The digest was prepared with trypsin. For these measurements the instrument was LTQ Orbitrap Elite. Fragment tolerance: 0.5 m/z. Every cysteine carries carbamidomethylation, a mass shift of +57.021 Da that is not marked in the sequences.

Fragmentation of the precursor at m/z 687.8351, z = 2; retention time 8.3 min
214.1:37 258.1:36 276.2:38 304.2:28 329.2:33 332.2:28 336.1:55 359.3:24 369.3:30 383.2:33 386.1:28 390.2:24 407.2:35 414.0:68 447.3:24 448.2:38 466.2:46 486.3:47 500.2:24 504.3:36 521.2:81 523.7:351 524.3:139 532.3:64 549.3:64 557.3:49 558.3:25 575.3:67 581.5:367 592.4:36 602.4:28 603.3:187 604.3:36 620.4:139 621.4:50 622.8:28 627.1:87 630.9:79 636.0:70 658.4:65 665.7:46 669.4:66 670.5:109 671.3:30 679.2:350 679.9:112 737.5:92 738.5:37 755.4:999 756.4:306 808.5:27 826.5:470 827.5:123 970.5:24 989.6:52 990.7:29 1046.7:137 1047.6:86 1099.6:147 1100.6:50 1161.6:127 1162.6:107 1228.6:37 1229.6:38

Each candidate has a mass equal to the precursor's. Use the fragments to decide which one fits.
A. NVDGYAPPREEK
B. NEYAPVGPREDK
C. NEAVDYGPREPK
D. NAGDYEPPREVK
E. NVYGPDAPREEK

Candidate A. Tally of matched b and y ions: 19 for A, 5 for B, 3 for C, 4 for D and 10 for E.

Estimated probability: 99%
Matched peaks: y(2) 276.2 | y(5) 658.4 | y(6) 755.4 | y(7) 826.5 | y(8) 989.6 | y(9) 1046.7 | y(9)++ 523.7 | y(10) 1161.6 | y(10)++ 581.5 | y(11)++ 630.9 | b(2) 214.1 | b(3) 329.2 | b(4) 386.1 | b(5) 549.3 | b(6) 620.4 | b(9) 970.5 | b(10) 1099.6 | b(11) 1228.6 | y(2)-H2O 258.1 | y(6)-H2O 737.5 | y(7)-H2O 808.5 | b(5)-NH3 532.3 | b(6)-H2O 602.4 | b(6)-NH3 603.3 | a(5) 521.2 | a(6) 592.4 | parent-H2O++ 679.2 | b(6)-NH3 13C 604.3 | b(6) 13C 621.4 | y(6) 13C 756.4 | y(7) 13C 827.5 | y(8) 13C 990.7 | y(9) 13C 1047.6 | b(10) 13C 1100.6 | y(10) 13C 1162.6